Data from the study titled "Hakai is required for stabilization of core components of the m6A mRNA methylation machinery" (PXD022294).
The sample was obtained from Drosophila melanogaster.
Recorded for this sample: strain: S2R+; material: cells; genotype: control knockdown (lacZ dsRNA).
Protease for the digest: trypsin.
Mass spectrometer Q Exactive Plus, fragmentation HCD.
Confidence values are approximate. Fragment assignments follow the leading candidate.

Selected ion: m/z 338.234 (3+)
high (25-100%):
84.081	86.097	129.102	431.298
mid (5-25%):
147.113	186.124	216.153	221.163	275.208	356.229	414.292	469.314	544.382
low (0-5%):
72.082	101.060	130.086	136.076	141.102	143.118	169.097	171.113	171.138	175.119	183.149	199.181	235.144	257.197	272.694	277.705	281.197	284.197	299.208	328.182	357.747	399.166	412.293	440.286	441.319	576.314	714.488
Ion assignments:
Imm-V 72.08
Imm-K-NH3 84.08
Imm-L/I 86.10
y1-H2O 129.10
y1-NH3 130.09
b3-H2O^2+ 141.10
internal-LG-CO 143.12
y1 147.11
b2-NH3 169.10
internal-LG 171.11
b2 186.12
y4^2+ 216.15
y2-H2O 257.20
y5^2+ 272.69
y2 275.21
b3-H2O 281.20
internal-LGL 284.20
b3 299.21
b4 356.23
y7^2+ 357.75
internal-KLGL 412.29
y8^2+ 414.29
y4 431.30
a5 441.32
b5 469.31
y5 544.38
y7 714.49
Matches: {"GKLGLIGVKK": "secure"}
Modifications: none
Calculated monoisotopic mass: 1011.6805 Da
Backbone bonds with an ion: 7 of 9
Neutral mass: 1011.680 Da